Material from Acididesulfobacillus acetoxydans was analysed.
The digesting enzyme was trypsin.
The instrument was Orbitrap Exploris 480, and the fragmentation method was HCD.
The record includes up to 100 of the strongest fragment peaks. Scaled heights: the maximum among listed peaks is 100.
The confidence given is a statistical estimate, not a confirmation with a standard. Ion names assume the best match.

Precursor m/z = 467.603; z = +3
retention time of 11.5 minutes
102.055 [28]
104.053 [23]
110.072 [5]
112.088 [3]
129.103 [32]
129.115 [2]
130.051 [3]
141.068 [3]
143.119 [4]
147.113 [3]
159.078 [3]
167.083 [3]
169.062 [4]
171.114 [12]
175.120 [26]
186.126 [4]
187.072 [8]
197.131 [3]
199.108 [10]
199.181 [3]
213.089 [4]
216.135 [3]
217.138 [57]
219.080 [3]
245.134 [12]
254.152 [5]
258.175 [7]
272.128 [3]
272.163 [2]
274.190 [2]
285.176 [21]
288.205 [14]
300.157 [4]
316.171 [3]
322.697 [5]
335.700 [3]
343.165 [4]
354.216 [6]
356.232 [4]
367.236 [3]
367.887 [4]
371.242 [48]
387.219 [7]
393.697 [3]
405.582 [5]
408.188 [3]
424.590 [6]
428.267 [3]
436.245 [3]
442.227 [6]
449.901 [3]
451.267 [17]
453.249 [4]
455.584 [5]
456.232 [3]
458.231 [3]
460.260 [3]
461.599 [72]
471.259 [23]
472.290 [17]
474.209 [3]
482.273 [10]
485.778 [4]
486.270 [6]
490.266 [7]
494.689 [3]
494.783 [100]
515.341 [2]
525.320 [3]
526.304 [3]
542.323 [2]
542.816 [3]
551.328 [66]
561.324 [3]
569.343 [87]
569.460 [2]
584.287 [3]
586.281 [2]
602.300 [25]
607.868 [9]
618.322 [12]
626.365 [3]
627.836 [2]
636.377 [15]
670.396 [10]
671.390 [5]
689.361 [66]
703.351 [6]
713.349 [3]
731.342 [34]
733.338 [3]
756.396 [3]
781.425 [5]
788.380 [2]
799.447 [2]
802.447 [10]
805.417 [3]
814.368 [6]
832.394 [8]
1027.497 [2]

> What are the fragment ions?
a1: 102.055
imm R-NH3: 112.088
imm R: 129.115
a2: 159.078
b2-H2O: 169.062
y1: 175.120
b2: 187.072
y4^2: 258.175
a3: 272.163
b3: 300.157
y5^2: 322.697
y9^3: 367.887
y6^2: 387.219
y10^3: 405.582
y11^3: 424.590
y7^2: 451.267
prec-H2O^3: 461.599
y8-H2O^2: 485.778
y8-NH3^2: 486.270
y8^2: 494.783
y4: 515.341
y9-H2O^2: 542.323
y9-NH3^2: 542.816
y9^2: 551.328
y10^2: 607.868
y11^2: 636.377
y6-NH3: 756.396

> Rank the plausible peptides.
1) EGLISKEEAIRR (very high)
Apparently also in the isolation window: KAGVDMETPTPVR/3 at m/z 467.58, with y2 274.190, b4 356.232, y3 371.242, b5 471.259, y4 472.290, y5 569.343, b6 602.300, b7 731.342, b8 832.394